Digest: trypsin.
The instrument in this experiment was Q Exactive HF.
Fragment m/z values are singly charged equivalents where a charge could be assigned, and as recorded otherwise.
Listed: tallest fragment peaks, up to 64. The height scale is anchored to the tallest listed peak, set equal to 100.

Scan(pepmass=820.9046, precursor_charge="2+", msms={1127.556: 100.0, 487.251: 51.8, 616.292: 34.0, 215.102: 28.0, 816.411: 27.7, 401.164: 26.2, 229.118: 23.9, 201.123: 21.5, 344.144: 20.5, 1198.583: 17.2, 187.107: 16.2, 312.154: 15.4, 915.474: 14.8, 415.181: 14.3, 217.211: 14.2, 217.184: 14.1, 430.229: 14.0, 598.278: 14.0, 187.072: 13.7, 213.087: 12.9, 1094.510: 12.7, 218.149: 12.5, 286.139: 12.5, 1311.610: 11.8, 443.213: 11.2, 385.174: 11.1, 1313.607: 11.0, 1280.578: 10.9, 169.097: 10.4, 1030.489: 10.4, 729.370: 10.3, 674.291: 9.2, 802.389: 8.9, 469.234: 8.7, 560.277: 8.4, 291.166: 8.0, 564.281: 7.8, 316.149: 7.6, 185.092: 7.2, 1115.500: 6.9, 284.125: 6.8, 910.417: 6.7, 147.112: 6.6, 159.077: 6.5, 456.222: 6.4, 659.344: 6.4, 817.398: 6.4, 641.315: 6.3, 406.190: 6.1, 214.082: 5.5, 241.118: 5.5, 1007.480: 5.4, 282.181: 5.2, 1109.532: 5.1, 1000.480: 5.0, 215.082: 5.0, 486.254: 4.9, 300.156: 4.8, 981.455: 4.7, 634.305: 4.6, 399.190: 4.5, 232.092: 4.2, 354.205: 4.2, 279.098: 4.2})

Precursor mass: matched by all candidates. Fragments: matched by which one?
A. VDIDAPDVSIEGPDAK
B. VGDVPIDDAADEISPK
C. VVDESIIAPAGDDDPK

A, that is, VDIDAPDVSIEGPDAK. Looking at matched b and y ions, we get 14 for A, 1 for B and 3 for C.

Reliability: near certain
Fragment assignments: {"y1": 147.112, "y2": 218.149, "y4": 430.229, "y5": 487.251, "y6": 616.292, "y7": 729.370, "y8": 816.411, "y9": 915.474, "y11": 1127.556, "y11^2+": 564.281, "y12": 1198.583, "y13": 1313.607, "b2": 215.102, "b4": 443.213, "y2-NH3": 201.123, "y3-NH3": 316.149, "y5-H2O": 469.234, "y6-H2O": 598.278, "a2": 187.107, "int DA-CO": 159.077, "int AP": 169.097, "int PD-CO": 185.092, "int DA": 187.072, "int PD": 213.087, "int DI": 229.118, "int DAP": 284.125, "int IDA": 300.156, "int PDV": 312.154, "int DID": 344.144, "int DIDA": 415.181, "int PDVSIE": 641.315}